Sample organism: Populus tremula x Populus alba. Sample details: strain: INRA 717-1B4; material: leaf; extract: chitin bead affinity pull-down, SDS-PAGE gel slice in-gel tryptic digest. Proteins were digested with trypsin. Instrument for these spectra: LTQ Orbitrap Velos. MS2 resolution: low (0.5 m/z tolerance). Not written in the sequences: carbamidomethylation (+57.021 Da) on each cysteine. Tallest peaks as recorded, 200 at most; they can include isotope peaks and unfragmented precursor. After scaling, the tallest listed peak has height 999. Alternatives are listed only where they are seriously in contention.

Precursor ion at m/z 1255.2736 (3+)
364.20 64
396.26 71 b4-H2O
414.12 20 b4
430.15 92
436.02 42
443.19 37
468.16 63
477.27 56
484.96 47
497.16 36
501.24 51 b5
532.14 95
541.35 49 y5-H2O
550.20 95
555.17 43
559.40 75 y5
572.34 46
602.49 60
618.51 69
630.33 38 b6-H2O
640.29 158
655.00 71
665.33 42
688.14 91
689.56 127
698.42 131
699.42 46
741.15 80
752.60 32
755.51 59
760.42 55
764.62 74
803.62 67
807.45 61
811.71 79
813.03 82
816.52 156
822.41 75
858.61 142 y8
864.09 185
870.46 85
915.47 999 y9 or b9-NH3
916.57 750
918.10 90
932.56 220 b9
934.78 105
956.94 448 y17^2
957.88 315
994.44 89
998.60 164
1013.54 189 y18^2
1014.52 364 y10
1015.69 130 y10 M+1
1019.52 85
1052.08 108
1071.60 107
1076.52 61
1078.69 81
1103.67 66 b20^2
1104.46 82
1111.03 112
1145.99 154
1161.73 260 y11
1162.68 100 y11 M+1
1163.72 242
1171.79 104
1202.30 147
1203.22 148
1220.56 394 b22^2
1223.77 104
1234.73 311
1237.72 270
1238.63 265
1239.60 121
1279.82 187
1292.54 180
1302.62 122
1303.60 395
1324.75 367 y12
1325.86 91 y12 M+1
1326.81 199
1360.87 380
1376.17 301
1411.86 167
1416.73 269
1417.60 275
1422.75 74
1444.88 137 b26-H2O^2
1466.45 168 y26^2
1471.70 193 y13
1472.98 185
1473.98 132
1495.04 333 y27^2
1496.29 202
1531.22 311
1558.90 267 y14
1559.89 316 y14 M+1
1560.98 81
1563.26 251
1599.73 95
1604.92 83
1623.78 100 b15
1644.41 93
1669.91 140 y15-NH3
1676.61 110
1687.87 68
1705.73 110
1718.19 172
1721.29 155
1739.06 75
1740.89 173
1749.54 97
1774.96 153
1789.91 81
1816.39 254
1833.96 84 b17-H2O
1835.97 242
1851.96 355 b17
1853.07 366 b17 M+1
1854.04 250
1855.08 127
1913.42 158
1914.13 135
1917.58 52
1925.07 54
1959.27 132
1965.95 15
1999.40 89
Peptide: EGVQSFQGVLDGKYDDLPEQSFYM[Oxidation]VGGIEEVIAK (confident, 99%)
PTMs: oxidation on M24; Chemical formula: C168H255N39O57S; Intensity explained: 33%; Cleavages seen: 15 of 33; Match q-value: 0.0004; Measured neutral mass: 3762.799 Da